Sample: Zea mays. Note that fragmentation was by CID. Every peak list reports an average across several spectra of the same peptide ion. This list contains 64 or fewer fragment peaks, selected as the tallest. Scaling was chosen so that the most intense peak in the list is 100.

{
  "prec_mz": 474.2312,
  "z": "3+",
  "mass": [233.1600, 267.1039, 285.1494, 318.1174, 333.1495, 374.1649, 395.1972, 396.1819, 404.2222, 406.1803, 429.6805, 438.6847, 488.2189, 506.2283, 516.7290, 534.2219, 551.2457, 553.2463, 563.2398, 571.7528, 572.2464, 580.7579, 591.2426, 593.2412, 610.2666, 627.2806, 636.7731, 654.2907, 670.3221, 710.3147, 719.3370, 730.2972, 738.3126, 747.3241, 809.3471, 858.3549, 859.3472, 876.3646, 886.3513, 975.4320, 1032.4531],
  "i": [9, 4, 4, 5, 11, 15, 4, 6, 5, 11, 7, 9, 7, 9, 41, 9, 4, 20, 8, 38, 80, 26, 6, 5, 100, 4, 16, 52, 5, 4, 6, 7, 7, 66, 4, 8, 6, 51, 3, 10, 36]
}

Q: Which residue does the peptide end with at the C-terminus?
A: Arginine (R).

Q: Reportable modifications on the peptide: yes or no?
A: Yes, it is modified: carbamidomethylation on C11.

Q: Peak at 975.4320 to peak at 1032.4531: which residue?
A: Between the peaks lies a gap of 57.0211, matching glycine (G), for which the residue mass is 57.0215.

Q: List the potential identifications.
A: IFQGVEHGFAC[Carbamidomethyl]R, probability 0.99

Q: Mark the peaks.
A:
a_2	233.1600
internal-EH	267.1039
internal-QGV	285.1494
y_2-NH3	318.1174
internal-FQG	333.1495
y_6++	374.1649
y_3	406.1803
y_7-H2O++	429.6805
y_7++	438.6847
y_8++	488.2189
y_9++	516.7290
y_4	553.2463
y_10-H2O++	571.7528
y_10-NH3++	572.2464
y_10++	580.7579
y_5-NH3	593.2412
y_5	610.2666
y_11++	654.2907
y_6-NH3	730.2972
y_6	747.3241
y_7-H2O	858.3549
y_7-H2O isotope	859.3472
y_7	876.3646
y_8	975.4320
y_9	1032.4531